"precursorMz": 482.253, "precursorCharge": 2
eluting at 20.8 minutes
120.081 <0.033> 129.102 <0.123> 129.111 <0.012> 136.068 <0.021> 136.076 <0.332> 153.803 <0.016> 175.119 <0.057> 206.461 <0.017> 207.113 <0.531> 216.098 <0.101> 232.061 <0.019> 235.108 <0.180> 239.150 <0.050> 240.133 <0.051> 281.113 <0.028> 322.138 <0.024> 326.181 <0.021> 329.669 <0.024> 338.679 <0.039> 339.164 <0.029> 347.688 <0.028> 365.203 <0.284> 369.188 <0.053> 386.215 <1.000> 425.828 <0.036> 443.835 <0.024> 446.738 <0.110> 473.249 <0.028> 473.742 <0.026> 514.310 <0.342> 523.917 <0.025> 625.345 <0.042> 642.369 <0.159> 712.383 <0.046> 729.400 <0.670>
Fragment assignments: 175.119 y1, 386.215 y4, 514.310 y5, 642.369 y6, 729.400 y7, 365.203 y7^2+, 446.738 y8^2+, 235.108 b2, 322.138 b3, 369.188 y4-17, 625.345 y6-17, 207.113 a2, 473.249 precursor-18^2+, 473.742 precursor-17^2+, 216.098 int(SQ), 136.076 Y immonium
Peptide: AYSQKPGGR
Match probability: 99%
PTMs: none
Monoisotopic mass: 962.4934 Da
Share of listed intensity explained: 86%
Bonds covered: 6 of 8
Protein match: Glycosylated lysosomal membrane protein (GLMP, Q8WWB7)
Position in protein: 286-294
Species: Homo sapiens

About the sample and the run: Taxon: Homo sapiens. Ion dissociation was performed by HCD.